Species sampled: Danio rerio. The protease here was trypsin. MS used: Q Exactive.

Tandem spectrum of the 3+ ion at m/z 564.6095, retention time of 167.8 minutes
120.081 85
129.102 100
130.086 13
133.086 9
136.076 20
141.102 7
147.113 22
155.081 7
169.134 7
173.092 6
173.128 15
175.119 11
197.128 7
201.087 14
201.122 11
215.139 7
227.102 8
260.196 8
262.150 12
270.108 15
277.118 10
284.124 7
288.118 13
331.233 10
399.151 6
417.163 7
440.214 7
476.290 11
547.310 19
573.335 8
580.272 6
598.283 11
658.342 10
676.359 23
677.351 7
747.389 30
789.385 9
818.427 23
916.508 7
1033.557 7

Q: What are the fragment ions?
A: 147.113 y1+ | 260.196 y2+ | 331.233 y3+ | 547.310 y5+ | 676.359 y6+ | 747.389 y7+ | 818.427 y8+ | 155.081 b2+ | 270.108 b3+ | 440.214 b5+ | 598.283 b7+ | 129.102 y1-H2O+ | 130.086 y1-NH3+ | 658.342 y6-H2O+ | 580.272 b7-H2O+ | 173.092 internal EA-CO | 173.128 internal LS-CO | 201.087 internal EA | 201.122 internal LS | 277.118 internal FE | 288.118 internal AES | 417.163 internal AESE | 120.081 immonium F

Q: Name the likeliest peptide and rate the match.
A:
1) GPDGLSAFEAAESEAIK	99%